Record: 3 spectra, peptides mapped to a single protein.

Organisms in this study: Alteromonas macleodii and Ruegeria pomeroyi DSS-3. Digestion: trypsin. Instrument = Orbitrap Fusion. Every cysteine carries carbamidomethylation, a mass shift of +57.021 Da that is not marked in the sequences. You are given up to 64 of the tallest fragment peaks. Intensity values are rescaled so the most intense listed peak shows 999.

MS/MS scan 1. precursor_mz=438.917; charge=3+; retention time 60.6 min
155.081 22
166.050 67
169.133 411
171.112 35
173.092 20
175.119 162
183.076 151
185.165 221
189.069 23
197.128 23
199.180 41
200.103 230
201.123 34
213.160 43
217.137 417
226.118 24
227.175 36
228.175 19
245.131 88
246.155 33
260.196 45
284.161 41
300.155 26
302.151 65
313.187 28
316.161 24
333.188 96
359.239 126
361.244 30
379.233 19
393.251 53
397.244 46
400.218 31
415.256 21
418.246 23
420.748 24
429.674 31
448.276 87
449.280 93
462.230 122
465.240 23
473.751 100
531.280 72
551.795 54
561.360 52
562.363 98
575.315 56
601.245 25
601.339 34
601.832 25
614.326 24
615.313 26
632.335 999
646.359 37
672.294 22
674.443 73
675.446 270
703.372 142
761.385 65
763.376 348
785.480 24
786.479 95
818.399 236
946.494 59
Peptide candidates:
#1 IVGVKDATGDLAR, 99%
Peak labels:
- 632.335: y6
- 818.399: y8
- 185.165: a2
- 175.119: y1
- 703.372: y7
- 359.239: y3
- 473.751: y9^2+
- 946.494: y9
- 551.795: y11^2+
- 213.160: b2
- 246.155: y2
- 615.313: y6-NH3
- 300.155: int. DLA
- 614.326: y6-H2O
- 465.240: y9-NH3^2+
Probable co-eluting peptide: AAGISKPLLVTDK, charge 3, m/z 438.27; its peaks: b3 200.103, b4 313.187, b5 400.218, y7 785.480

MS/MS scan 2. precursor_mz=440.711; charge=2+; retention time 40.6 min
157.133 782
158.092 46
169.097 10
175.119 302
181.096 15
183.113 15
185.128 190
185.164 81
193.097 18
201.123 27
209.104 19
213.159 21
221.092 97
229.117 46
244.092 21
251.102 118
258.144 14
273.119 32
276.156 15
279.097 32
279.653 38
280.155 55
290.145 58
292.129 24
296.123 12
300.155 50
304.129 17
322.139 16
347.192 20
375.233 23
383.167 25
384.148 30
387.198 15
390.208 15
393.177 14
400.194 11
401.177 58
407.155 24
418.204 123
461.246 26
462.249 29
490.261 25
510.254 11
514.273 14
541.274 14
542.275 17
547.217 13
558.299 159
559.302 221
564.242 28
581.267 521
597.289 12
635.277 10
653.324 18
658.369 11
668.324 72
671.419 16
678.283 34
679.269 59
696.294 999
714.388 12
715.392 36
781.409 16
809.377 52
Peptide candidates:
#1 ALDYQDR, 99%
Peak labels:
- 696.294: y5
- 157.133: a2
- 581.267: y4
- 175.119: y1
- 185.128: b2
- 418.204: y3
- 251.102: int. DY-CO
- 679.269: y5-NH3
- 290.145: y2
- 401.177: y3-NH3
- 809.377: y6
- 300.155: b3
- 229.117: int. LD
- 158.092: y1-NH3
- 678.283: y5-H2O
- 273.119: y2-NH3
- 279.097: int. DY
- 564.242: y4-NH3
- 201.123: int. LD-CO
- 292.129: int. YQ
- 407.155: int. DYQ
- 244.092: int. QD
- 400.194: y3-H2O
Probable co-eluting peptide: YGVPANTR, charge 2, m/z 439.23; its peaks: b2 221.092, y3 390.208, y4 461.246, y5 558.299, y7 714.388

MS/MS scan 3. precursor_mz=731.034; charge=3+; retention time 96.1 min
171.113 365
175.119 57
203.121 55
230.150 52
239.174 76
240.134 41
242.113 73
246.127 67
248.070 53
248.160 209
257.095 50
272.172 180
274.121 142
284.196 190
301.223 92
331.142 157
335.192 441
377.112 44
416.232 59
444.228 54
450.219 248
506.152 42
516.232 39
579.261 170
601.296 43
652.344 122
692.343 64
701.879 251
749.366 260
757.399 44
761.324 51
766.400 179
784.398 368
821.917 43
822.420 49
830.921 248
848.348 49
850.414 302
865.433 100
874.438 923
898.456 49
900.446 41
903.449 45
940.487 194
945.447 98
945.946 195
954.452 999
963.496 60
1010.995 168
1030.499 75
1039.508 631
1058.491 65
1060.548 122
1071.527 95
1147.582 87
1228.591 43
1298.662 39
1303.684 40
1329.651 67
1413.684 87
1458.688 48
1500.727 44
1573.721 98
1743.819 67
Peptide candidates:
#1 LGLCSEEVRSPLTGLEDSTK, 99%
Peak labels:
- 954.452: y17^2+
- 874.438: y16^2+
- 1039.508: y19^2+
- 335.192: y3
- 171.113: b2
- 850.414: y8
- 749.366: y7
- 701.879: y13^2+
- 450.219: y4
- 830.921: y15^2+
- 248.160: y2
- 945.946: y17-NH3^2+
- 284.196: b3
- 766.400: y14^2+
- 579.261: y5
- 1010.995: y18^2+
- 331.142: int. GLC
- 274.121: int. LC
- 1060.548: y10
- 652.344: y12^2+
- 865.433: y16-H2O^2+
- 945.447: y17-H2O^2+
- 1147.582: y11
- 1030.499: y19-H2O^2+
- 246.127: int. LC-CO
- 692.343: y6
- 963.496: y9
- 416.232: a4
- 444.228: b4
- 248.070: int. CS
- 230.150: y2-H2O
- 822.420: y15-H2O^2+ isotope
- 377.112: int. CSE
- 757.399: y14-H2O^2+
- 1228.591: b11
- 821.917: y15-H2O^2+
- 506.152: int. CSEE
- 1303.684: y12

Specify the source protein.
4-hydroxy-tetrahydrodipicolinate synthase (dapA, Q5LMK7, Ruegeria pomeroyi).

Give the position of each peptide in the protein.
IVGVKDATGDLAR (156-168), ALDYQDR (228-234), LGLCSEEVRSPLTGLEDSTK (258-277).

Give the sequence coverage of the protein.
The coverage comes to 40 of 290 residues, or 14%.